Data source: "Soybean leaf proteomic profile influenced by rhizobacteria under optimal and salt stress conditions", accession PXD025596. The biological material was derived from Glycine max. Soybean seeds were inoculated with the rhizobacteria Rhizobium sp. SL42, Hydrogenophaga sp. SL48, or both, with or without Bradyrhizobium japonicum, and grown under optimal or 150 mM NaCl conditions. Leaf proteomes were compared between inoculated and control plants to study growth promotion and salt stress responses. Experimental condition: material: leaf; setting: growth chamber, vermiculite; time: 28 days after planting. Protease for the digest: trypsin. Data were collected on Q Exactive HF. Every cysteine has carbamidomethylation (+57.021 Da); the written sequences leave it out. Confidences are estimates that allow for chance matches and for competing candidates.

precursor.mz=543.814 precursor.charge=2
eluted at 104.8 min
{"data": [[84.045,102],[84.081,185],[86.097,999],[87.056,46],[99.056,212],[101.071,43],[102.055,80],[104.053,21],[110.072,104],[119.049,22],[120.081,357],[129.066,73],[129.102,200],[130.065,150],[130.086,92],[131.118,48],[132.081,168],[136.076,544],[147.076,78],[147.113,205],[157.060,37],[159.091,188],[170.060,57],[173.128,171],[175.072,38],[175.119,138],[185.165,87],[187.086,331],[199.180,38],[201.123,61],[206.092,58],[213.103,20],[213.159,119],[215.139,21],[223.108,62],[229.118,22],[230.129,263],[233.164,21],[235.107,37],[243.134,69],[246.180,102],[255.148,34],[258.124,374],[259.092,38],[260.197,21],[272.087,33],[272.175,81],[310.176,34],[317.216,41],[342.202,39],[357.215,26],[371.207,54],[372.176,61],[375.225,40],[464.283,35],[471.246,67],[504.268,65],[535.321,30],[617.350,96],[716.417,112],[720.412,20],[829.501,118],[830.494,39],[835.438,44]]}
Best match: AWLVIEEVK
Assignment confidence: very high
Other possibilities: n/a
Modified residues: none; Molecular formula: C52H83N11O14; Theoretical neutral mass: 1085.6121 Da; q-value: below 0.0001
Annotation:
ion	m/z
imm. E-H2O	84.05
imm. K-NH3	84.08
imm. L/I	86.10
imm. E	102.06
y1-H2O+	129.10
y1-NH3+	130.09
y1+	147.11
imm. W	159.09
a2+	230.13
y2+	246.18
b2+	258.12
int(VIE)	342.20
y3-H2O+	357.22
b3+	371.21
int(IEE)	372.18
y3+	375.23
int(VIEE)	471.25
y4+	504.27
y5+	617.35
y6+	716.42
y7+	829.50